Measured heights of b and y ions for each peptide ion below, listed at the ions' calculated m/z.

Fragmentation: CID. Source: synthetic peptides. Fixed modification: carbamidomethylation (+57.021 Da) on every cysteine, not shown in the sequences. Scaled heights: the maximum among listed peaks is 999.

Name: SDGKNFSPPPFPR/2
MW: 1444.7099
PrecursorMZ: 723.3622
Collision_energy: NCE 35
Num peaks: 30
203.0663 2 b2
260.0877 43 b3
272.1717 50 y2
325.1506 4 b6 2+
388.1827 35 b4
399.2189 3 y7 2+
417.1931 10 b8 2+
419.2401 17 y3
502.2256 100 b5
514.2458 7 b10 2+
516.2929 118 y4
529.7745 9 y9 2+
593.8220 65 y10 2+
613.3456 199 y5
622.3328 737 y11 2+
636.3064 3 b12 2+
649.2940 200 b6
679.8462 32 y12 2+
710.3984 999 y6
736.3260 180 b7
797.4304 530 y7
833.3788 39 b8
930.4316 24 b9
944.4988 305 y8
1027.4844 6 b10
1058.5417 367 y9
1174.5527 76 b11
1186.6367 75 y10
1243.6582 3 y11
1271.6055 14 b12

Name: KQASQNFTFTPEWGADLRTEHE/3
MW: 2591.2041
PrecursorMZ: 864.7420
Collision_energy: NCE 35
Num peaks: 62
257.1608 10 b2
258.1085 2 y4 2+
272.1479 3 b5 2+
285.1194 89 y2
328.1979 54 b3
329.1694 10 b6 2+
336.1590 9 y5 2+
392.7010 157 y6 2+
402.7036 10 b7 2+
414.1619 33 y3
415.2299 27 b4
450.2145 24 y7 2+
453.2274 24 b8 2+
485.7331 15 y8 2+
514.2438 104 y9 2+
515.2096 82 y4
543.2885 47 b5
577.2855 66 b10 2+
607.2834 205 y10 2+
657.3315 88 b6
671.3107 139 y5
690.3331 47 b12 2+
720.3311 642 y12 2+
770.8550 586 y13 2+
783.3728 79 b13 2+
784.3948 413 y6
804.3999 137 b7
811.8835 58 b14 2+
844.3892 219 y14 2+
847.4021 122 b15 2+
894.9130 252 y15 2+
899.4218 185 y7
905.4476 177 b8
961.4576 24 b17 2+
968.4472 160 y16 2+
970.4589 164 y8
1025.4686 185 y17 2+
1027.4803 679 y9
1039.5082 162 b18 2+
1052.5160 226 b9
1089.4979 71 y18 2+
1090.0320 71 b19 2+
1133.0140 265 y19 2+
1153.5636 533 b10
1154.5532 999 b20 2+
1168.5326 477 y20 2+
1213.5596 290 y10
1223.0828 118 b21 2+
1232.5619 233 y21 2+
1250.6165 6 b11
1342.6022 62 y11
1379.6591 171 b12
1439.6550 395 y12
1540.7026 52 y13
1565.7383 16 b13
1622.7598 6 b14
1687.7711 12 y14
1693.7969 7 b15
1788.8187 7 y15
1808.8239 57 b16
1921.9080 1 b17
1935.8872 3 y16

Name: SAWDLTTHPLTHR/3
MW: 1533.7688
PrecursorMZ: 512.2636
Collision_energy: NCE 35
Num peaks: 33
159.0764 49 b2
175.1190 2 y1
207.1164 1 y3 2+
263.6584 1 y4 2+
312.1779 16 y2
312.1848 16 y5 2+
345.1557 30 b3
380.7143 14 y6 2+
413.2256 3 y3
431.2381 26 y7 2+
456.7141 8 b8 2+
481.7620 64 y8 2+
505.2405 1 b9 2+
526.3096 2 y4
538.3040 44 y9 2+
561.7825 2 b10 2+
573.2667 19 b5
595.8174 118 y10 2+
612.3064 11 b11 2+
623.3624 11 y5
674.3144 8 b6
680.8359 14 b12 2+
688.8571 999 y11 2+
724.3757 9 y12 2+
760.4213 1 y6
775.3621 1 b7
861.4689 1 y7
912.4210 5 b8
962.5167 1 y8
1075.6007 1 y9
1122.5579 1 b10
1190.6277 1 y10
1223.6055 1 b11

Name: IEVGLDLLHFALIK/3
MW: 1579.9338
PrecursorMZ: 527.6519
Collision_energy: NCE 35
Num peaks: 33
187.1441 1 y3 2+
243.1339 134 b2
260.1969 1 y2
296.1969 1 y5 2+
342.2024 17 b3
364.7263 7 y6 2+
373.2809 2 y3
399.2238 3 b4
421.2683 2 y7 2+
444.3181 3 y4
477.8104 16 y8 2+
495.7846 3 b9 2+
512.3079 3 b5
535.3239 9 y9 2+
569.3188 1 b10 2+
591.3865 18 y5
591.8659 18 y10 2+
604.8373 2 b11 2+
620.3766 123 y11 2+
627.3348 5 b6
661.3793 4 b12 2+
669.9108 999 y12 2+
717.9214 2 b13 2+
728.4454 10 y6
734.4321 134 y13 2+
740.4189 3 b7
841.5294 3 y7
853.5029 1 b8
954.6135 1 y8
990.5618 1 b9
1069.6405 1 y9
1208.6674 1 b11
1321.7515 1 b12

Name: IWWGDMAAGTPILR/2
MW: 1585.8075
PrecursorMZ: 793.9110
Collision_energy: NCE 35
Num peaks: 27
288.2030 62 y2
300.1707 174 b2
364.2267 3 y7 2+
401.2871 25 y3
486.2500 999 b3
498.3398 916 y4
543.2714 52 b4
551.2897 35 y11 2+
599.3875 298 y5
644.3293 615 y12 2+
656.4090 908 y6
658.2984 164 b5
727.4461 570 y7
737.3690 98 y13 2+
789.3389 4 b6
798.4832 55 y8
860.3760 362 b7
929.5237 159 y9
931.4131 589 b8
988.4346 178 b9
1044.5507 166 y10
1089.4822 483 b10
1101.5721 323 y11
1186.5350 5 b11
1287.6514 497 y12
1299.6190 68 b12
1412.7031 96 b13

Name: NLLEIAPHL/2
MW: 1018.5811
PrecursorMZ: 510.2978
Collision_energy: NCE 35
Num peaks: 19
219.1290 3 y4 2+
228.1343 358 b2
269.1608 85 y2
340.1923 9 y6 2+
341.2183 526 b3
366.2136 304 y3
396.7343 59 y7 2+
437.2507 588 y4
444.7505 206 b8 2+
453.2764 159 y8 2+
470.2609 391 b4
550.3348 499 y5
583.3450 399 b5
654.3821 193 b6
679.3774 824 y6
751.4349 8 b7
792.4614 999 y7
888.4938 21 b8
905.5455 4 y8

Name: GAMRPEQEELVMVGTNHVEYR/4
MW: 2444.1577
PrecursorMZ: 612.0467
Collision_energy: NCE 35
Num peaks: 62
175.1190 1 y1
234.1161 1 y3 2+
235.1223 1 y5 3+
257.1338 1 b5 2+
260.1064 7 b3
273.1366 1 y6 3+
321.6550 2 b6 2+
338.1823 40 y2
352.1797 13 y5 2+
385.6843 82 b7 2+
402.5292 40 y10 3+
409.2012 27 y6 2+
416.2075 43 b4
435.5520 70 y11 3+
450.2056 163 b8 2+
459.7250 133 y7 2+
467.2249 15 y3
488.2358 689 y8 2+
513.2602 5 b5
514.7269 288 b9 2+
516.2609 37 y13 3+
537.7700 606 y9 2+
559.2751 21 y14 3+
566.2933 27 y4
571.2690 803 b10 2+
601.9613 15 y15 3+
603.2902 779 y10 2+
620.8032 348 b11 2+
627.2979 8 b17 3+
642.3028 38 b6
644.9755 16 y16 3+
652.8244 999 y11 2+
660.3206 4 b18 3+
677.3264 82 y17 3+
686.3234 333 b12 2+
703.3348 17 b19 3+
703.3522 17 y5
709.3665 456 y12 2+
735.8576 392 b13 2+
757.6893 11 b20 3+
764.3683 100 b14 2+
770.3614 48 b7
773.0403 266 y19 3+
773.8878 236 y13 2+
796.7194 9 y20 3+
814.8922 53 b15 2+
817.3951 11 y6
838.4091 129 y14 2+
899.4040 40 b8
902.4384 6 y15 2+
918.4428 4 y7
940.4431 3 b17 2+
975.4643 9 y8
1015.4860 6 y17 2+
1028.4465 69 b9
1054.4987 1 b19 2+
1074.5327 2 y9
1093.5366 2 y18 2+
1141.5306 46 b10
1205.5731 1 y10
1240.5990 16 b11
1371.6395 1 b12

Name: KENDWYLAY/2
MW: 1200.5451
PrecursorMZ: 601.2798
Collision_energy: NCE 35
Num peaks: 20
182.0812 249 y1
244.1110 1 b4 2+
253.1183 184 y2
258.1448 7 b2
337.1506 5 b5 2+
366.2024 80 y3
372.1878 7 b3
418.6823 21 b6 2+
475.2243 166 b7 2+
487.2147 61 b4
510.7429 784 b8 2+
529.2657 139 y4
673.2940 150 b5
715.3450 26 y5
830.3719 4 y6
836.3574 161 b6
944.4149 3 y7
949.4414 535 b7
1020.4785 999 b8
1073.4574 4 y8

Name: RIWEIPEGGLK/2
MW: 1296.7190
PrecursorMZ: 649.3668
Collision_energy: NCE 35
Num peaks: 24
252.1448 1 y5 2+
260.1969 57 y2
270.1924 16 b2
317.2183 60 y3
357.2133 3 y7 2+
374.2398 632 y4
398.2292 8 b6 2+
456.2718 58 b3
491.2613 18 b8 2+
503.2824 63 y5
519.7720 70 b9 2+
576.3140 24 b10 2+
585.3143 932 b4
600.3351 999 y6
698.3984 978 b5
713.4192 350 y7
795.4512 37 b6
842.4618 39 y8
924.4938 748 b7
981.5153 104 b8
1028.5411 77 y9
1038.5367 450 b9
1141.6252 79 y10
1151.6207 490 b10

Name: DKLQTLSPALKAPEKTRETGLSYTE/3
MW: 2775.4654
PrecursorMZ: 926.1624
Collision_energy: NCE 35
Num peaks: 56
357.2133 72 b3
412.1714 26 y3
442.2478 4 b8 2+
485.2718 35 b4
499.2035 17 y4
528.2538 14 y9 2+
534.3084 14 b10 2+
586.3195 33 b5
598.3559 22 b11 2+
612.2875 18 y5
633.8745 105 b12 2+
642.8251 26 y11 2+
669.3090 18 y6
682.4008 131 b13 2+
699.4036 84 b6
707.3464 21 y12 2+
746.9221 23 b14 2+
755.8728 173 y13 2+
770.3567 61 y7
786.4356 88 b7
791.3914 153 y14 2+
810.9696 66 b15 2+
855.4388 85 y15 2+
861.4935 52 b16 2+
883.4883 108 b8
899.3993 102 y8
911.9809 71 y16 2+
939.5440 37 b17 2+
947.4995 22 y17 2+
954.5255 33 b9
996.0258 500 y18 2+
1004.0653 60 b18 2+
1039.5419 819 y19 2+
1054.5891 53 b19 2+
1055.5004 79 y9
1067.6095 99 b10
1083.0999 47 b20 2+
1096.0839 531 y20 2+
1139.6418 418 b21 2+
1146.6077 999 y21 2+
1156.5481 81 y10
1183.1580 89 b22 2+
1195.7045 72 b11
1210.6370 848 y22 2+
1264.6896 221 b23 2+
1267.1791 528 y23 2+
1284.6431 57 y11
1315.2134 80 b24 2+
1363.7944 46 b13
1413.6857 12 y12
1492.8369 50 b14
1510.7384 281 y13
1581.7755 85 y14
1620.9319 2 b15
1709.8705 19 y15
1893.9916 2 y17

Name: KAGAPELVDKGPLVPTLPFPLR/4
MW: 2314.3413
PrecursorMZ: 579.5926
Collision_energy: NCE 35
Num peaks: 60
175.1190 4 y1
193.1315 2 y3 2+
200.1394 1 b2
213.1290 1 b5 2+
257.1608 1 b3
277.6503 1 b6 2+
288.2030 6 y2
315.1921 241 y5 2+
328.1979 9 b4
334.1923 3 b7 2+
337.1941 1 b10 3+
356.2012 1 b11 3+
371.7342 20 y6 2+
383.7265 6 b8 2+
385.2558 75 y3
388.5522 4 b12 3+
422.2580 2 y7 2+
425.2507 2 b5
426.2468 4 b13 3+
441.2400 3 b9 2+
459.2697 18 b14 3+
478.9659 3 y13 3+
505.2875 10 b10 2+
517.3082 6 y14 3+
525.3031 1 b16 3+
532.3242 28 y4
550.3310 11 y15 3+
554.2933 28 b6
582.3246 2 b12 2+
595.3488 13 b18 3+
625.3870 4 y11 2+
629.3770 629 y5
638.8666 127 b13 2+
644.3715 10 b19 3+
663.3908 5 y18 3+
667.3774 15 b7
676.7225 5 b20 3+
688.4008 999 b14 2+
706.0770 4 y20 3+
714.4172 8 b21 3+
729.7560 9 y21 3+
742.4610 16 y6
766.4457 69 b8
775.4587 4 y14 2+
787.4510 187 b16 2+
843.9931 370 b17 2+
881.4727 11 b9
881.5349 11 y16 2+
892.5195 1 b18 2+
940.5615 22 y8
966.0536 1 b19 2+
994.5826 1 y18 2+
1009.5677 1 b10
1014.5801 1 b20 2+
1039.6299 1 y9
1058.6119 1 y20 2+
1066.5891 1 b11
1152.7140 1 y10
1249.7667 1 y11
1276.7260 1 b13

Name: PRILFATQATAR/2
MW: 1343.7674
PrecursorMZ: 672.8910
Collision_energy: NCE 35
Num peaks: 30
246.1561 26 y2
254.1611 292 b2
324.1772 9 y6 2+
347.2037 34 y3
349.7210 19 b6 2+
367.2452 71 b3
400.2449 36 b7 2+
418.2408 71 y4
433.2299 18 y8 2+
464.2742 67 b8 2+
480.3293 195 b4
499.7927 71 b9 2+
546.2994 102 y5
546.3140 102 y10 2+
550.3166 26 b10 2+
585.8351 32 b11 2+
624.3646 230 y11 2+
627.3977 187 b5
647.3471 259 y6
698.4348 169 b6
718.3842 456 y7
799.4825 97 b7
865.4526 699 y8
927.5411 192 b8
978.5367 613 y9
998.5782 193 b9
1091.6207 999 y10
1099.6259 106 b10
1170.6630 307 b11
1247.7219 2 y11

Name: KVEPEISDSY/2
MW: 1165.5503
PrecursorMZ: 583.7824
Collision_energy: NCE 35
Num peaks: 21
182.0812 111 y1
228.1707 23 b2
269.1132 180 y2
292.1579 1 b5 2+
348.7000 3 b6 2+
357.2133 559 b3
384.1401 60 y3
392.2160 2 b7 2+
449.7295 9 b8 2+
454.2660 59 b4
471.1722 473 y4
493.2455 191 b9 2+
584.2562 1 y5
696.3926 999 b6
713.2988 7 y6
783.4247 147 b7
810.3516 739 y7
898.4517 175 b8
939.3942 40 y8
985.4836 345 b9
1038.4626 1 y9